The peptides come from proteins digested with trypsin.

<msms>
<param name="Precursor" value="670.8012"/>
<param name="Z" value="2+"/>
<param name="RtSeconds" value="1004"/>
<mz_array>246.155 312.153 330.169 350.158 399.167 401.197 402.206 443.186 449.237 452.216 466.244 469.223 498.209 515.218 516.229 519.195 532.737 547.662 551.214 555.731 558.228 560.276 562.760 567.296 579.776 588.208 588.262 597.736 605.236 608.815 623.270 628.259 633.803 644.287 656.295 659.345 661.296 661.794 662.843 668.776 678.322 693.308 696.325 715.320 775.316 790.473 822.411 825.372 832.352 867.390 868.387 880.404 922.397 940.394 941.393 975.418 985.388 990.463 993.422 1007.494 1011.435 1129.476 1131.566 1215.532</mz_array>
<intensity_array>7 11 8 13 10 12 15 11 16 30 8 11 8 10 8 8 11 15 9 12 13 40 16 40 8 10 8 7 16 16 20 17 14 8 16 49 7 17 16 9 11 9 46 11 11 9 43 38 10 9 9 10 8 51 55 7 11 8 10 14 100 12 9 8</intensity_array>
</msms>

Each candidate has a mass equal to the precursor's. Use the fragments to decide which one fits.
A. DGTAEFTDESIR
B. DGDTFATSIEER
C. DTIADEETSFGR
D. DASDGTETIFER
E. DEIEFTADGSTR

Final answer: C, DTIADEETSFGR.

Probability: 0.99
Labelled peaks: 1011.435 (y9), 941.393 (y8 M+1), 940.394 (y8), 696.325 (y6), 567.296 (y5), 825.372 (y7), 661.794 (precursor-18^2+), 562.760 (y10^2+), 401.197 (b4), 678.322 (y6-18), 312.153 (b3-18), 993.422 (y9-18), 922.397 (y8-18), 466.244 (y4), 330.169 (b3), 516.229 (b5)